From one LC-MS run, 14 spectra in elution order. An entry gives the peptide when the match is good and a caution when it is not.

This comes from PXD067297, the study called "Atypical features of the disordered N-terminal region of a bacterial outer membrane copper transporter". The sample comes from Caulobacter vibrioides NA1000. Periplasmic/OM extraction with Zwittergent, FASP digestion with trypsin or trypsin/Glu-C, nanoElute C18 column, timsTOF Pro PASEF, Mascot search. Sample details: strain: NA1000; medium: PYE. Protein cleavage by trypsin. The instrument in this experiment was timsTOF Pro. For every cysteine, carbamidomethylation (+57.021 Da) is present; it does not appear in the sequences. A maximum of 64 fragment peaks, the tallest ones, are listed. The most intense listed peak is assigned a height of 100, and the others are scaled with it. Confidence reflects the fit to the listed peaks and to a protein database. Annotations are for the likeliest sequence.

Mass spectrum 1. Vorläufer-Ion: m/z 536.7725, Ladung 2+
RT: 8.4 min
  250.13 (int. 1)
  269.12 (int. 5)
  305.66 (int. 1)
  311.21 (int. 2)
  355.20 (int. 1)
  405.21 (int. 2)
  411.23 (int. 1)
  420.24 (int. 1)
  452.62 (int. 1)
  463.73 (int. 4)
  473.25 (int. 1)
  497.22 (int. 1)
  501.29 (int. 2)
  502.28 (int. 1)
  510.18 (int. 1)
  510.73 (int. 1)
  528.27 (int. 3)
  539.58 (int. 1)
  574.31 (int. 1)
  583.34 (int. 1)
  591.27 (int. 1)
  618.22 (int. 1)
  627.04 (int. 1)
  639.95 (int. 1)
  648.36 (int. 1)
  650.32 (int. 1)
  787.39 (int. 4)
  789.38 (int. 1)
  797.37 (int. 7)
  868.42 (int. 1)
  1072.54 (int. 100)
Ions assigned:
m/z 405.21: y3 +ETR
m/z 591.27: y5 +GE
m/z 787.39: y7 +PV
m/z 797.37: b7
m/z 463.73: y8-17^2
m/z 269.12: b2-17
m/z 650.32: b6-18
m/z 528.27: p-17^2
m/z 1072.54: p
Peptide call: ERPVGEETR
Confidence in the match: confident
Mods: none; Formula: C43H73N15O17; Calculated monoisotopic mass: 1071.5309 Da; Precursor mass error: -0.4 ppm

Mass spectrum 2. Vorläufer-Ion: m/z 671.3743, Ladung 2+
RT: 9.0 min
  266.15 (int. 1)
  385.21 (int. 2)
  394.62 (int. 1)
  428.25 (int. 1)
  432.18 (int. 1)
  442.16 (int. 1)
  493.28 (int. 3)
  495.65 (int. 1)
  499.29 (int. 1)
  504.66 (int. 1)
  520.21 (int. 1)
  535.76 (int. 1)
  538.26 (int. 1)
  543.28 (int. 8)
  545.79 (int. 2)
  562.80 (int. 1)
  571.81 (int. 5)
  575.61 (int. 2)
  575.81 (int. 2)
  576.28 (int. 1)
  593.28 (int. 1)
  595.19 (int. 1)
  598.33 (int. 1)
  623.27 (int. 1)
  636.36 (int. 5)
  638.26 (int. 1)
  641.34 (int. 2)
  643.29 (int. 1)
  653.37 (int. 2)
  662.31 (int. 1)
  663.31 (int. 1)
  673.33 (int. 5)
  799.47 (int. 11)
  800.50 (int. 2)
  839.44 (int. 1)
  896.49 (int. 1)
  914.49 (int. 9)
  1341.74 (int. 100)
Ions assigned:
m/z 799.47: y8
m/z 914.49: y9 +D
m/z 571.81: y11^2 +EV
m/z 428.25: b4
m/z 543.28: b5 +D
m/z 598.33: b12^2
m/z 896.49: y9-18
m/z 562.80: y11-18^2
m/z 1341.74: p
Peptide call: AKEVDPAKPSATK
Confidence in the match: fairly confident
Mods: none; Formula: C58H100N16O20; Calculated monoisotopic mass: 1340.7300 Da; Precursor mass error: +3.0 ppm

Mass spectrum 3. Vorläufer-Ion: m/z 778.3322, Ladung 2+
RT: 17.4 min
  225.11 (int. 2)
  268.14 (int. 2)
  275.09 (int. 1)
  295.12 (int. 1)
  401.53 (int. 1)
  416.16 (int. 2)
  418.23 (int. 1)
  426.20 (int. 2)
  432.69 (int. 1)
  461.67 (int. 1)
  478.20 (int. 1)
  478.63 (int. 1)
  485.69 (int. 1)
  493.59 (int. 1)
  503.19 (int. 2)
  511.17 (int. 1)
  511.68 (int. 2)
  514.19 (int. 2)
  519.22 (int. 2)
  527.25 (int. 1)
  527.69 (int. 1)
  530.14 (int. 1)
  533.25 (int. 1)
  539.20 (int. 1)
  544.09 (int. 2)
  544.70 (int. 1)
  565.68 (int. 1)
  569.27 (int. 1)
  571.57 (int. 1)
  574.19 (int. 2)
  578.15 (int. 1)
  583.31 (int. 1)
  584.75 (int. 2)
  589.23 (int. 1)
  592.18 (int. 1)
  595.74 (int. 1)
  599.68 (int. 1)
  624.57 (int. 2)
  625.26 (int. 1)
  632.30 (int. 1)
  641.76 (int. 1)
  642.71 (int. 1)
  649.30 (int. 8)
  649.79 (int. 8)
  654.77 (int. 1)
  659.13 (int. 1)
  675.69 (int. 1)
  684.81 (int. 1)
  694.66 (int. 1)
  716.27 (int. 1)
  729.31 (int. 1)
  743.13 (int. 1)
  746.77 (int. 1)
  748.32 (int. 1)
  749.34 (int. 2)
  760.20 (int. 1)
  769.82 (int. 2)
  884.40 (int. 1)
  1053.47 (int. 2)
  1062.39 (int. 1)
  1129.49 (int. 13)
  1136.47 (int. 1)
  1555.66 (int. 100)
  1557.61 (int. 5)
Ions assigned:
m/z 1053.47: y8
m/z 527.25: y8^2
m/z 584.75: y9^2 +D
m/z 503.19: b4
m/z 1062.39: b9
m/z 769.82: p-17^2
m/z 1555.66: p
Peptide call: SHYDMSPEDYRR
Confidence in the match: fairly confident
Mods: none; Formula: C65H94N20O23S; Calculated monoisotopic mass: 1554.6521 Da; Precursor mass error: -1.5 ppm

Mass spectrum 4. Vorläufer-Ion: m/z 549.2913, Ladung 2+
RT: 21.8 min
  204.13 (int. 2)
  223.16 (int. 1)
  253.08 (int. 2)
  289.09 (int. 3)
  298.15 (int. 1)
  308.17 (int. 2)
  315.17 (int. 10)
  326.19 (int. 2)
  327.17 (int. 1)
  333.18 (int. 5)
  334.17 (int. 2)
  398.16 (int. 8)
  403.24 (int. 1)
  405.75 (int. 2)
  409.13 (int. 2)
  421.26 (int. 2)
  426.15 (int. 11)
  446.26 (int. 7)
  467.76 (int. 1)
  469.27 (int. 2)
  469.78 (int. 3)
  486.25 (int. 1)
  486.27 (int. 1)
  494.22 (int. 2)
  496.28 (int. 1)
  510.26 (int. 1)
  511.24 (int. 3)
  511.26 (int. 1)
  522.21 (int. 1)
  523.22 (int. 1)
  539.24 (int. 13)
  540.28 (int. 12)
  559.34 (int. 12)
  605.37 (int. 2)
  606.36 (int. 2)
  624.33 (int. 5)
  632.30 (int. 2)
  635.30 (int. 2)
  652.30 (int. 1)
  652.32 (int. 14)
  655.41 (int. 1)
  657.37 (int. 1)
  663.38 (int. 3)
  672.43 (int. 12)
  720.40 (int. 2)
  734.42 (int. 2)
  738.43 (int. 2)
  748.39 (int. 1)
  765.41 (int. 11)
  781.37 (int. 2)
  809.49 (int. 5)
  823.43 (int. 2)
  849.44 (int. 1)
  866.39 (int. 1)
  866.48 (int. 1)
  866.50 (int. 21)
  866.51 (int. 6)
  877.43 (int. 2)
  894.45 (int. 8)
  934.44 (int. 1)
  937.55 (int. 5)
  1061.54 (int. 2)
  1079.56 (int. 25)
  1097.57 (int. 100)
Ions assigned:
m/z 204.13: y2 +GK
m/z 333.18: y3 +E
m/z 446.26: y4 +L
m/z 559.34: y5 +L
m/z 672.43: y6 +L
m/z 809.49: y7 +H
m/z 866.51: y8 +G
m/z 937.55: y9 +A
m/z 469.27: y9^2
m/z 289.09: b3 +CAG
m/z 426.15: b4 +H
m/z 539.24: b5 +L
m/z 652.32: b6 +L
m/z 765.41: b7 +L
m/z 894.45: b8 +E
m/z 315.17: y3-18
m/z 655.41: y6-17
m/z 398.16: a4
m/z 511.24: a5
m/z 624.33: a6
m/z 540.28: p-18^2
m/z 1097.57: p
m/z 308.17: int. GHL
Peptide call: CAGHLLLEGK
Confidence in the match: confident
Mods: only the fixed ones; Formula: C47H80N14O14S; Calculated monoisotopic mass: 1096.5699 Da; Precursor mass error: -1.7 ppm

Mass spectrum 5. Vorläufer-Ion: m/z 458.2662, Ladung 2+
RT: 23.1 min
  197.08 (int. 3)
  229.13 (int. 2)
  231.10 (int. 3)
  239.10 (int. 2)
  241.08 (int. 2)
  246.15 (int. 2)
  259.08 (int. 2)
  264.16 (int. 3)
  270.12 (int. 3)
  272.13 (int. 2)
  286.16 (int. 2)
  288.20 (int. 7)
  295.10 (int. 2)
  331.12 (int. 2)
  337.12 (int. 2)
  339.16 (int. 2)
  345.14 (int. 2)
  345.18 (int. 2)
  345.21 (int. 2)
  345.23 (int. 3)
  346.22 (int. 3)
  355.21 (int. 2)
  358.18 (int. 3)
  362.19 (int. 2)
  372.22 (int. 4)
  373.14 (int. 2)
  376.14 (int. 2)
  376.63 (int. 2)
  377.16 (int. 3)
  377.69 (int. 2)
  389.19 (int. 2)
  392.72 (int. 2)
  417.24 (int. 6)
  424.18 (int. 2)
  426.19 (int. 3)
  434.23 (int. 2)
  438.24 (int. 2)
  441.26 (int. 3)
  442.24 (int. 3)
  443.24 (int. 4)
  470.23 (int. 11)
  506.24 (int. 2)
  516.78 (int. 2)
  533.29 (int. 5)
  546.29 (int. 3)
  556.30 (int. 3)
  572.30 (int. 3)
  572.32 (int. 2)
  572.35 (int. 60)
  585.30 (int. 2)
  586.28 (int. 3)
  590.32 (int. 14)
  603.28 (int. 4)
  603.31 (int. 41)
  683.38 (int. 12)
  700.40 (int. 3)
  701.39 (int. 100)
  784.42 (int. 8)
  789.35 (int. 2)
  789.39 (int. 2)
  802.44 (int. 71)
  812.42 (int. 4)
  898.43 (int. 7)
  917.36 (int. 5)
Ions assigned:
m/z 246.15: y2 +AR
m/z 345.23: y3 +V
m/z 572.35: y5 +LN
m/z 701.39: y6 +E
m/z 802.44: y7 +T
m/z 229.13: y2-17
m/z 441.26: y4-18
m/z 442.24: y4-17
m/z 683.38: y6-18
m/z 392.72: y7-18^2
m/z 231.10: int. TE
Peptide call: LTELNVAR
Confidence in the match: confident
Mods: none; Formula: C39H70N12O13; Calculated monoisotopic mass: 914.5185 Da; Precursor mass error: -0.7 ppm

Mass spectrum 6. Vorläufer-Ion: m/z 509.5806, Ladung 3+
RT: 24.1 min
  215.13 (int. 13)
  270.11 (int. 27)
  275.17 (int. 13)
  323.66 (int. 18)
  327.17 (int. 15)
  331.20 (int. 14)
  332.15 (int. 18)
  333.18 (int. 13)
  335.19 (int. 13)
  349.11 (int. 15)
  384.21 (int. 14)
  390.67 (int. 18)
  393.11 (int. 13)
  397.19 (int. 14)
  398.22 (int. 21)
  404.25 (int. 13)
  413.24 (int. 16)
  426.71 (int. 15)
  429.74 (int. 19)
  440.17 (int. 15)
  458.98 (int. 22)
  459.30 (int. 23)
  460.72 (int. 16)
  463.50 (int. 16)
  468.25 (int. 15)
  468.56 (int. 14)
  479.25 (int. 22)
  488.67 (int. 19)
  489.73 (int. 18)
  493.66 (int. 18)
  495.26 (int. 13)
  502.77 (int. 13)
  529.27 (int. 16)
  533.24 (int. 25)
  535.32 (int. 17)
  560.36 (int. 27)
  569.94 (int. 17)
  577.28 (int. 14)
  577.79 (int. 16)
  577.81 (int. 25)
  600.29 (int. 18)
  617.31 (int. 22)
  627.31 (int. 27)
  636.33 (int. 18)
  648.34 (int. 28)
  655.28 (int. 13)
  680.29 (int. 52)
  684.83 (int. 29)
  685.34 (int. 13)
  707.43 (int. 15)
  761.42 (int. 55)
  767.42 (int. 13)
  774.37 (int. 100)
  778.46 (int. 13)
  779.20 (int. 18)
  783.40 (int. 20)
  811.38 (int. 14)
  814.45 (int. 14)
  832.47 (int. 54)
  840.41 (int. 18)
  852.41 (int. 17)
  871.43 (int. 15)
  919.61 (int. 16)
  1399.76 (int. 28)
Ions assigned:
m/z 459.30: y4
m/z 560.36: y5 +T
m/z 707.43: y6 +F
m/z 627.31: y11^2
m/z 684.83: y12^2 +D
Peptide call: SADTANMEFTVGKR
Confidence in the match: fairly confident
Mods: none; Formula: C63H103N19O23S; Calculated monoisotopic mass: 1525.7195 Da; Precursor mass error: +0.3 ppm

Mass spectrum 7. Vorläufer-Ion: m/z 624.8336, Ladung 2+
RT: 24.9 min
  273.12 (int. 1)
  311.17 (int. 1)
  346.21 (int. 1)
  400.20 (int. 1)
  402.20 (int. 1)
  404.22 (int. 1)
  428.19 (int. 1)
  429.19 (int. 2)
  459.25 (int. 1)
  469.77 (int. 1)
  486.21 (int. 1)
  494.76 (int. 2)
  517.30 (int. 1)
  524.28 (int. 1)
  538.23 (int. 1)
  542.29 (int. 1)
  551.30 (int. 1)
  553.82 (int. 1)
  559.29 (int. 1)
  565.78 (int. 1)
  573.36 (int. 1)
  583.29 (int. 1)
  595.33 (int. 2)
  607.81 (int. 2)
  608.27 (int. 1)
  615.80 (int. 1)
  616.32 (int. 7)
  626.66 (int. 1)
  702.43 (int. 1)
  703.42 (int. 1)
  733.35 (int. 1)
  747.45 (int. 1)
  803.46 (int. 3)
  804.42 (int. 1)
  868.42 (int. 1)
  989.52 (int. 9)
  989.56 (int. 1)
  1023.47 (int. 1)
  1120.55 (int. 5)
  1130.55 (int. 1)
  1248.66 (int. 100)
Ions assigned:
m/z 702.43: y6
m/z 803.46: y7 +T
m/z 989.52: y9 +GE
m/z 1120.55: y10 +M
m/z 733.35: b7
m/z 273.12: y2-17
m/z 428.19: b4-18
m/z 429.19: b4-17
m/z 616.32: p-17^2
m/z 1248.66: p
Peptide call: KMGETSVLLDR
Confidence in the match: confident
Mods: none; Formula: C52H93N15O18S; Calculated monoisotopic mass: 1247.6544 Da; Precursor mass error: -1.4 ppm

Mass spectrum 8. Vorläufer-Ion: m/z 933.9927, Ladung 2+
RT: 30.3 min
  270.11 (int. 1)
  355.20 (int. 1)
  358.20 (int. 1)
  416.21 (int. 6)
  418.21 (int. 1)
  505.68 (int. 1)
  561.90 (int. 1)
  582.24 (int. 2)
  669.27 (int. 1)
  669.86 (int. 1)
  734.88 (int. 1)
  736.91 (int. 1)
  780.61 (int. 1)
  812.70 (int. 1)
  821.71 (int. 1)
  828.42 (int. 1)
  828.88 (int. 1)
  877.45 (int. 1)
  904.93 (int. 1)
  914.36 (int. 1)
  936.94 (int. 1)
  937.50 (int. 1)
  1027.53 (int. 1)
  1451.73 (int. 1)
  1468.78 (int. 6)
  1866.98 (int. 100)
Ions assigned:
m/z 416.21: y4
m/z 1468.78: y15
m/z 734.88: y15^2
m/z 877.45: y18^2 +VAD
m/z 669.86: b14^2
m/z 1451.73: y15-17
m/z 1866.98: p
Peptide call: LVADPEKGESGALALPDGK
Confidence in the match: tentative

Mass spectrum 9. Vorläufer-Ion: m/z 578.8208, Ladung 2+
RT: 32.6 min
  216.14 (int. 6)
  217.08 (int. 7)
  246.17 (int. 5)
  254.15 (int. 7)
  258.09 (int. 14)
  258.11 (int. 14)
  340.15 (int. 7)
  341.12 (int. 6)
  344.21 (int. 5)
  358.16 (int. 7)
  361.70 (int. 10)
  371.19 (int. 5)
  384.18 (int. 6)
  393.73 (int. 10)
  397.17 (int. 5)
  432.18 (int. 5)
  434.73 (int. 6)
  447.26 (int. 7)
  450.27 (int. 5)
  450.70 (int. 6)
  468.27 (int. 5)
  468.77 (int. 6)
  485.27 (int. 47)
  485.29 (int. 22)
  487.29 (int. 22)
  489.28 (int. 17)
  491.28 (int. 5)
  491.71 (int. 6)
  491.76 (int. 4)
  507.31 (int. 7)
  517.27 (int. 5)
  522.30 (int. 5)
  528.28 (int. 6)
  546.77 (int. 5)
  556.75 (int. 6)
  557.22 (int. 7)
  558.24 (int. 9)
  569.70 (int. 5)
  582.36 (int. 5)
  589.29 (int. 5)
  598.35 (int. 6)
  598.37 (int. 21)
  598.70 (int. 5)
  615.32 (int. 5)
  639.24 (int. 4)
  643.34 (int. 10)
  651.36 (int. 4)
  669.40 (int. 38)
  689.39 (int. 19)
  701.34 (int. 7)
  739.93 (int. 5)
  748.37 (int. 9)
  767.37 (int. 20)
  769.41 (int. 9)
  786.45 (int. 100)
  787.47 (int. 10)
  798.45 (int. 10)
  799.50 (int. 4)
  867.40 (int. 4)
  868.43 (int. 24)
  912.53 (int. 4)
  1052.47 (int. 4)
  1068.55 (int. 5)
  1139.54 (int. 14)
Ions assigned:
m/z 489.28: y5
m/z 689.39: y7 +SI
m/z 786.45: y8 +P
m/z 393.73: y8^2
m/z 450.27: y9^2 +L
m/z 258.11: b3 +GEA
m/z 371.19: b4 +L
m/z 769.41: y8-17
Peptide call: GEALPSIGSVAR
Confidence in the match: fairly confident
Mods: none; Formula: C49H85N15O17; Calculated monoisotopic mass: 1155.6248 Da; Precursor mass error: +2.0 ppm

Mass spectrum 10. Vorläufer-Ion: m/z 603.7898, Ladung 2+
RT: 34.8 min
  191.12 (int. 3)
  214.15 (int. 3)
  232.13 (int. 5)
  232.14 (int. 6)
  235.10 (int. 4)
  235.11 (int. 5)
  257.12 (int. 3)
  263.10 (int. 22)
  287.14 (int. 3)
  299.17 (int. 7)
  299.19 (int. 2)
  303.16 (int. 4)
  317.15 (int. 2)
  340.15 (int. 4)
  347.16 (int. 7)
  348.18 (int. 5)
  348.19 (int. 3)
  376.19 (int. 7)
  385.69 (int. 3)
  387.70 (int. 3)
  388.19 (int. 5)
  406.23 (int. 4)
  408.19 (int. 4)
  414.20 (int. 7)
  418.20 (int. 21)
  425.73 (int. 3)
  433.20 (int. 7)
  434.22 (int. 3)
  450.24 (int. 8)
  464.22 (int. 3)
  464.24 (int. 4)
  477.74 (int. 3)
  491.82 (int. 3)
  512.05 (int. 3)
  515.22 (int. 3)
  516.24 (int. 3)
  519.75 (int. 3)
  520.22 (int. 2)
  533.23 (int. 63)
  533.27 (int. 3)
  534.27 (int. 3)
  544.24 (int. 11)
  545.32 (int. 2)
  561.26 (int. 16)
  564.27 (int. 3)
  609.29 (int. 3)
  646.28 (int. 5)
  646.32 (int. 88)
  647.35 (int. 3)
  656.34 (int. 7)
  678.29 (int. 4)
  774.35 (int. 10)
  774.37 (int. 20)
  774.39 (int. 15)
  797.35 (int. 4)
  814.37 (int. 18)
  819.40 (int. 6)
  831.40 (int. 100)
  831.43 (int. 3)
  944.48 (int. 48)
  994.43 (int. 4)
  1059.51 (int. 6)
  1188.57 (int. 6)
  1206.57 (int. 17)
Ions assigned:
m/z 232.14: y2 +GR
m/z 347.16: y3 +D
m/z 418.20: y4 +A
m/z 533.23: y5 +D
m/z 646.32: y6 +I
m/z 774.37: y7 +Q
m/z 831.40: y8 +G
m/z 944.48: y9 +L
m/z 1059.51: y10 +D
m/z 263.10: b2 +FD
m/z 376.19: b3 +L
m/z 433.20: b4 +G
m/z 561.26: b5 +Q
m/z 515.22: y5-18
m/z 814.37: y8-17
m/z 464.24: y9-17^2
m/z 544.24: b5-17
m/z 656.34: b6-18
m/z 235.11: a2
m/z 348.19: a3
m/z 1206.57: p
m/z 299.17: int. LGQ
m/z 414.20: int. DLGQ
Peptide call: FDLGQIDADGR
Confidence in the match: confident
Mods: none; Formula: C51H79N15O19; Calculated monoisotopic mass: 1205.5677 Da; Precursor mass error: -2.2 ppm

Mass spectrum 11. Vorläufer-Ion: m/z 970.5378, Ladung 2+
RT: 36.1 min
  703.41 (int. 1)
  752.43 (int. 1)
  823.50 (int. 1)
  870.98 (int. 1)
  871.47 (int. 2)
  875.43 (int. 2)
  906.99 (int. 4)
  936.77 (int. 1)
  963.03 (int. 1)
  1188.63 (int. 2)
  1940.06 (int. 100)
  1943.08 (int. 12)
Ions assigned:
m/z 703.41: y6
m/z 875.43: y8 +GD
m/z 1188.63: y11 +VLT
m/z 870.98: y16^2
m/z 752.43: b7
m/z 871.47: y16^2 13C
Peptide call: KAPVQEVVLTGDQIDLSK
Confidence in the match: tentative

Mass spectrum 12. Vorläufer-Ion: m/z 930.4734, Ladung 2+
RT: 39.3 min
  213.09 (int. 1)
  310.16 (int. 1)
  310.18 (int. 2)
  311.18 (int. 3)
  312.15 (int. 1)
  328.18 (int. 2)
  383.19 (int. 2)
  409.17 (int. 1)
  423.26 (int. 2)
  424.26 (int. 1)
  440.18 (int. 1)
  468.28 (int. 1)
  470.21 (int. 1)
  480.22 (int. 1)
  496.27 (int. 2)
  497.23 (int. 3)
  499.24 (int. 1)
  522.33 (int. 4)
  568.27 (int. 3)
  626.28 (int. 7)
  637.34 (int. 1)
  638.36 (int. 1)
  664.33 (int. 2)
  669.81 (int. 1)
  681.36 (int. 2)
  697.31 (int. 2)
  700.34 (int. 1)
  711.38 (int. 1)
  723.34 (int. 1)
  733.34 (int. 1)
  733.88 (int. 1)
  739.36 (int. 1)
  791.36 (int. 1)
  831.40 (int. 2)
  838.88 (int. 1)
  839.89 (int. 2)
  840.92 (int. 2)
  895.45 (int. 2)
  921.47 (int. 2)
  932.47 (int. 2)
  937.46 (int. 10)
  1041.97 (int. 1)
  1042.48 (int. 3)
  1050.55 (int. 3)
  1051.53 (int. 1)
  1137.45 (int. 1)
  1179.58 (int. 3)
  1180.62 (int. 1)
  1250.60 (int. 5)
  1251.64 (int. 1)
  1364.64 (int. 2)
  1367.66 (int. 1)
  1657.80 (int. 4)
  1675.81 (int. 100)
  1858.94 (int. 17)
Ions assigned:
m/z 310.18: y2 +YK
m/z 423.26: y3 +I
m/z 522.33: y4 +V
m/z 937.46: y8
m/z 1050.55: y9 +I
m/z 1179.58: y10 +E
m/z 1675.81: y15
m/z 496.27: b5
m/z 681.36: b7 +NA
m/z 1657.80: y15-18
m/z 664.33: b7-17
m/z 921.47: p-18^2
m/z 213.09: int. PD
m/z 497.23: int. PDVNA
m/z 626.28: int. PDVNAE
Peptide call: AIPDVNAEIDGQDVIYK
Confidence in the match: confident
Mods: none; Formula: C82H130N20O29; Calculated monoisotopic mass: 1858.9313 Da; Precursor mass error: +0.5 ppm

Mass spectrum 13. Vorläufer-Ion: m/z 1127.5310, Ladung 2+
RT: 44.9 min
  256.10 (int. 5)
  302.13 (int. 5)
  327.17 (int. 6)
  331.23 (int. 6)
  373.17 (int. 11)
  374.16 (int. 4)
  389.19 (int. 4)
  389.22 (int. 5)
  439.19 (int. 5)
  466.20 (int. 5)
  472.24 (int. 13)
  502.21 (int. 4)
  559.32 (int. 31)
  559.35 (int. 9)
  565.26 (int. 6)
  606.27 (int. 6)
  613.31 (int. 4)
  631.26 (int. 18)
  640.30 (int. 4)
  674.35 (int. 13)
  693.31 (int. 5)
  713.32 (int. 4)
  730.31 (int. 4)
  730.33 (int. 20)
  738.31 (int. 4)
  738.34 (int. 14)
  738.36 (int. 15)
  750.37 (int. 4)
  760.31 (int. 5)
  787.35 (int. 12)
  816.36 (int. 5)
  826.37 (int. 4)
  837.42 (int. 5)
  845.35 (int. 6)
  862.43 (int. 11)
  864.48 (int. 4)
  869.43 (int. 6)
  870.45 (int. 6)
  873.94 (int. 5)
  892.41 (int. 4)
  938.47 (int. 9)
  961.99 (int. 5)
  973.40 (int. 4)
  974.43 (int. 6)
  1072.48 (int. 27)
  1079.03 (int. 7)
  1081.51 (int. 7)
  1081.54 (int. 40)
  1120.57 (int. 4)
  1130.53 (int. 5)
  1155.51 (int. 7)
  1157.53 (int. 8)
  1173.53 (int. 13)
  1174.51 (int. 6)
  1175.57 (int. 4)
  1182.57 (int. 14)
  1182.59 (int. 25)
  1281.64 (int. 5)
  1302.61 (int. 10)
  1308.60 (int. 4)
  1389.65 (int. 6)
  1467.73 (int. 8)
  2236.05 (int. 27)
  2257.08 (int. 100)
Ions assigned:
m/z 559.32: y5
m/z 674.35: y6 +D
m/z 837.42: y7 +Y
m/z 1081.54: y9 +PF
m/z 1182.59: y10 +T
m/z 1281.64: y11 +V
m/z 1467.73: y13 +GE
m/z 302.13: b3 +VDS
m/z 373.17: b4 +A
m/z 472.24: b5 +V
m/z 730.33: b7 +EE
m/z 787.35: b8 +G
m/z 973.40: b10 +GE
m/z 1072.48: b11 +V
m/z 1173.53: b12 +T
m/z 826.37: b9-18
m/z 1155.51: b12-18
Peptide call: VDSAVEEGGEVTPFYDPMIAK
Confidence in the match: confident
Mods: none; Formula: C100H152N22O35S; Calculated monoisotopic mass: 2253.0511 Da; Precursor mass error: -1.6 ppm

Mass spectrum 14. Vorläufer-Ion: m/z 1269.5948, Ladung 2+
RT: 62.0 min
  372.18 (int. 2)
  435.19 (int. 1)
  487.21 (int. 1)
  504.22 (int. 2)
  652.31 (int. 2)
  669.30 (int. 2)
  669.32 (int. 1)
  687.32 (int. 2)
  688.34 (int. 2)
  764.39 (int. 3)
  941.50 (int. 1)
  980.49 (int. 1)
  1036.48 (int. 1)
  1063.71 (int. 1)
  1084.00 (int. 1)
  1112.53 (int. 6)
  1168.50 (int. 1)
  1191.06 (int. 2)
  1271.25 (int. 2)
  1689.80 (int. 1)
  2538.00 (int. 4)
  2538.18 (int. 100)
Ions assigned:
m/z 764.39: y6
m/z 1084.00: y18^2
m/z 372.18: b5
m/z 487.21: b6 +D
m/z 687.32: b8 +TV
Peptide call: SAGVGDTVYFGPEAEFFIFDDVR
Confidence in the match: tentative